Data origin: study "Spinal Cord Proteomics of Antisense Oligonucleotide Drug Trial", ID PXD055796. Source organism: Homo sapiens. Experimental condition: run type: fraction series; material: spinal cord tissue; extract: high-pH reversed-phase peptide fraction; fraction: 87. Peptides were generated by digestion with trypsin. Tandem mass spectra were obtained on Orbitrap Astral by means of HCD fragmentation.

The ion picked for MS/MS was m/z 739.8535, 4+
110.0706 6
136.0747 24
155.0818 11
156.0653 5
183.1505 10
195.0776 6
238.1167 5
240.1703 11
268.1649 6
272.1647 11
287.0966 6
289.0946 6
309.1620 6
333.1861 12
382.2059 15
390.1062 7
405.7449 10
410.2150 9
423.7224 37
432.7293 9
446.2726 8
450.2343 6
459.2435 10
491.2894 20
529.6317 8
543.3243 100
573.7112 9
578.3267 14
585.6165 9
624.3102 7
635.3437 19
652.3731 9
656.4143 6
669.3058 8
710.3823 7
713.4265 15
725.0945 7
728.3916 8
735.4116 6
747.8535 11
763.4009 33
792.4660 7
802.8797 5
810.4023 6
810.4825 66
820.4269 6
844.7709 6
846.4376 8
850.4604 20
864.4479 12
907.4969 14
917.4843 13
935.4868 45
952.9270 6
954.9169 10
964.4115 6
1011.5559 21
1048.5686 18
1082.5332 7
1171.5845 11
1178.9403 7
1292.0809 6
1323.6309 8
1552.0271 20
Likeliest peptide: [TMTpro]-WSGQTAIC[Carbamidomethyl]DNGAGYC[Carbamidomethyl]SNPGIPIGTR
Chance of being right: 99%
Modified residues: a TMTpro tag on the N-terminus, carbamidomethylation on C8 and carbamidomethylation on C15
Calculated monoisotopic mass: 2955.3928 Da
Share of listed intensity explained: 65%
Taxon: Homo sapiens
Measured neutral mass: 2955.385 Da
Order not fixed by the main ion series: C8-D9, N10-Y14, S16-N17, G23-R25
Fragment matches:
110.0706 6 unassigned
136.0747 24 Imm-Y
155.0818 11 internal-PG
156.0653 5 unassigned
183.1505 10 unassigned
195.0776 6 unassigned
238.1167 5 unassigned
240.1703 11 unassigned
268.1649 6 internal-PGI
272.1647 11 y5++
287.0966 6 internal-DNG
289.0946 6 unassigned
309.1620 6 unassigned
333.1861 12 y3
382.2059 15 internal-NPGI
390.1062 7 internal-C[Carbamidomethyl]DN
405.7449 10 y8++
410.2150 9 unassigned
423.7224 37 unassigned
432.7293 9 unassigned
446.2726 8 y4
450.2343 6 unassigned
459.2435 10 unassigned
491.2894 20 b1
529.6317 8 unassigned
543.3243 100 y5
573.7112 9 unassigned
578.3267 14 b2
585.6165 9 unassigned
624.3102 7 unassigned
635.3437 19 b3
652.3731 9 unassigned
656.4143 6 y6
669.3058 8 unassigned
710.3823 7 unassigned
713.4265 15 y7
725.0945 7 unassigned
728.3916 8 unassigned
735.4116 6 a4
747.8535 11 unassigned
763.4009 33 b4
792.4660 7 y8-H2O
802.8797 5 unassigned
810.4023 6 unassigned
810.4825 66 y8
820.4269 6 unassigned
844.7709 6 unassigned
846.4376 8 b5-H2O
850.4604 20 unassigned
864.4479 12 b5
907.4969 14 y9-NH3
917.4843 13 b6-H2O
935.4868 45 b6
952.9270 6 unassigned
954.9169 10 y18++
964.4115 6 unassigned
1011.5559 21 y10
1048.5686 18 b7
1082.5332 7 unassigned
1171.5845 11 y11
1178.9403 7 unassigned
1292.0809 6 unassigned
1323.6309 8 b9
1552.0271 20 unassigned